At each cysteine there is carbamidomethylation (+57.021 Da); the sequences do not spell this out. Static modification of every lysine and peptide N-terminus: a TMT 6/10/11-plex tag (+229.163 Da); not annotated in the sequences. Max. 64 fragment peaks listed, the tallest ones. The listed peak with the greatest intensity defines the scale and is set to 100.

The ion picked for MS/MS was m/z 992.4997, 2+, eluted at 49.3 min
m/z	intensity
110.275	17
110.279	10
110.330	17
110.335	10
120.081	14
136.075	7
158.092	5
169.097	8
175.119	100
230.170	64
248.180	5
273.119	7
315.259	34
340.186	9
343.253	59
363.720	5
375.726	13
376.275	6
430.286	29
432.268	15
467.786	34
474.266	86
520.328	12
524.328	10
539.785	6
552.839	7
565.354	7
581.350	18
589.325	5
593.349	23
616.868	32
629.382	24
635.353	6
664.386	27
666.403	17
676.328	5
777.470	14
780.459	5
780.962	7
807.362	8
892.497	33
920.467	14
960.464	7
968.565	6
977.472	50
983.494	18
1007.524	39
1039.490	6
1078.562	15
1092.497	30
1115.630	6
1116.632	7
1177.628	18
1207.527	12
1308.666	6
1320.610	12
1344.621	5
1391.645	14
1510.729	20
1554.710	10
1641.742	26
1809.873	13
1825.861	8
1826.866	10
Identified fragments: immonium Y 136.075 | y1-NH3 158.092 | y1 175.119 | whole tag 230.170 | y2-NH3 273.119 | a1 315.259 | b1 343.253 | b2 430.286 | y4 474.266 | a3 565.354 | b3 593.349 | b4 664.386 | y6 676.328 | b5 777.470 | y7 807.362 | b6 892.497 | y9 977.472 | p-H2O++ 983.494 | b7 1007.524 | b8 1078.562 | y10 1092.497 | b9 1177.628 | y11 1207.527 | b10 1308.666 | y12 1320.610 | y13 1391.645 | b12 1510.729 | y14 1554.710 | y15 1641.742 | b15 1809.873
Top hit: ISYALDDAVMSDALDR [0.99]
PTMs: only the fixed ones
Precursor error: +1.3 ppm
Matched intensity: 67%
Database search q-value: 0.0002
Observed mass: 1982.985 Da
Order not fixed by the main ion series: S11-D12, A13-D15

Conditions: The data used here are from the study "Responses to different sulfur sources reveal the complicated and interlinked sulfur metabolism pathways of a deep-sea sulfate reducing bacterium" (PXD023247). The sample under study is from Oceanidesulfovibrio marinus. Recorded for this sample: run type: fraction series; strain: CS1; material: cells. Peptides were generated by digestion with trypsin. Mass spectrometer Q Exactive Plus, fragmentation HCD.